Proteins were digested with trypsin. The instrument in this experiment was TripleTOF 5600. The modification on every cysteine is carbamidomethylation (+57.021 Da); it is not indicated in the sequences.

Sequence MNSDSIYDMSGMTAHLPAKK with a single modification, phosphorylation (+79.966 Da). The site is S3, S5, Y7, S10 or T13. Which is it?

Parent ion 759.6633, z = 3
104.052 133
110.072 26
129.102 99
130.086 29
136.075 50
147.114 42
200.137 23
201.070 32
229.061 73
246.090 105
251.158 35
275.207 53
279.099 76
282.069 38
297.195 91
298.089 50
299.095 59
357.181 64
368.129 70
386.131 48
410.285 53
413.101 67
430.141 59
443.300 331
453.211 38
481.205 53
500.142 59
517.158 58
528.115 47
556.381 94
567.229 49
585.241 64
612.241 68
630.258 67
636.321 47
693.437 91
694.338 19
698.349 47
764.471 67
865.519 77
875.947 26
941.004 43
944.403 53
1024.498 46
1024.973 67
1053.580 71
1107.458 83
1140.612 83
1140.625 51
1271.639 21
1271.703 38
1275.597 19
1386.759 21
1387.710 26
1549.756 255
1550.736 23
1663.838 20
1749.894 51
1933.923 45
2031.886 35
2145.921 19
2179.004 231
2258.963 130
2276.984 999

The site is S3, that is, MNS[Phospho]DSIYDMSGMTAHLPAKK. Checked against b4 at 528.115 and y16 at 1749.894: S3 fits, no fit for S5. Take b4 at 528.115, y14 at 1549.756 and y16 at 1749.894: this evidence fits S3 and not Y7. S3 fits y11 at 1140.625, y14 at 1549.756 and y16 at 1749.894; the alternative, S10, fails to.

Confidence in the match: 0.95
Fragment matches:
| m/z | ion |
|---|---|
| 147.114 | y1 |
| 275.207 | y2 |
| 443.300 | y4 |
| 556.381 | y5 |
| 693.437 | y6 |
| 764.471 | y7 |
| 865.519 | y8 |
| 1053.580 | y10 |
| 1140.625 | y11 |
| 1271.639 | y12 |
| 636.321 | y12^2 |
| 1549.756 | y14 |
| 1749.894 | y16 |
| 2031.886 | y18 |
| 2145.921 | y19 |
| 246.090 | b2 |
| 528.115 | b4 |
| 129.102 | y1-18 |
| 130.086 | y1-17 |
| 1933.923 | y18-98 |
| 1024.498 | y19-98^2 |
| 229.061 | b2-17 |
| 430.141 | b4-98 |
| 630.258 | b6-98 |
| 104.052 | imm(M) |
| 110.072 | imm(H) |
| 136.075 | imm(Y) |